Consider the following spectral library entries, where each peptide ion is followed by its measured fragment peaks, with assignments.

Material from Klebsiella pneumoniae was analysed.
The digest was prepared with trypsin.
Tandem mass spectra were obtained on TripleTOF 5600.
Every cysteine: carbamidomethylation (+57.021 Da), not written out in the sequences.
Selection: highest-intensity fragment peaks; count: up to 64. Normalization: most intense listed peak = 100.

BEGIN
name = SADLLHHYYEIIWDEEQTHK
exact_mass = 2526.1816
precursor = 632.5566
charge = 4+
[84.041, 31],
[86.094, 75] (immonium L/I),
[110.066, 86],
[120.077, 25],
[129.099, 16],
[130.061, 29],
[131.077, 52],
[132.078, 23],
[136.054, 19],
[136.070, 48],
[136.080, 16],
[147.112, 15] (y1),
[156.069, 19],
[159.085, 100],
[170.053, 14],
[187.075, 25],
[201.121, 40],
[217.079, 19],
[239.113, 25],
[241.073, 14],
[245.077, 22],
[251.147, 19],
[258.093, 38],
[266.156, 29],
[273.138, 23],
[274.097, 37] (b3),
[275.119, 43],
[284.168, 33] (y2),
[285.086, 31],
[299.143, 20],
[301.130, 27],
[312.052, 14],
[329.122, 16],
[370.204, 19],
[374.126, 14],
[385.223, 21] (y3),
[420.184, 25],
[438.193, 26],
[446.186, 33],
[451.266, 15],
[455.224, 16],
[464.206, 16],
[479.260, 21],
[496.261, 16],
[513.282, 14] (y4),
[588.336, 29],
[593.236, 38],
[616.306, 17],
[616.351, 19],
[637.349, 21],
[712.291, 21],
[730.304, 17],
[746.407, 21],
[771.378, 25],
[773.358, 17],
[774.381, 19] (b7),
[779.398, 14],
[843.388, 14],
[886.387, 16] (y7),
[937.441, 16] (b8),
[1071.505, 38],
[1072.456, 21] (y8),
[1229.546, 16] (b10),
[1229.603, 27]
END
ID confidence: 99%

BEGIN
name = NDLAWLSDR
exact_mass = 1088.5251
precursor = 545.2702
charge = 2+
[84.045, 15],
[84.082, 11],
[86.097, 100] (immonium L/I),
[87.056, 16] (a1),
[88.040, 14] (immonium D),
[89.060, 4],
[98.097, 4],
[101.072, 4],
[102.056, 5],
[110.072, 18],
[116.070, 5],
[120.081, 16],
[129.102, 14],
[130.087, 4],
[133.086, 4],
[136.062, 73],
[136.075, 13],
[141.065, 3],
[147.113, 3],
[157.061, 5],
[158.093, 13] (y1-NH3),
[159.092, 6] (immonium W),
[169.097, 4],
[171.077, 4],
[175.119, 41] (y1),
[184.072, 16],
[185.056, 7],
[201.124, 6] (int LS),
[202.083, 22] (a2),
[212.066, 5] (b2-H2O),
[229.118, 4] (int DL),
[230.077, 62] (b2),
[258.124, 4] (int AW),
[284.124, 5],
[298.143, 5],
[308.122, 4],
[326.133, 12] (b3-NH3),
[343.162, 33] (b3),
[377.176, 20] (y3),
[414.197, 4] (b4),
[490.260, 25] (y4),
[676.343, 36] (y5),
[747.383, 24] (y6)
END
ID confidence: 99%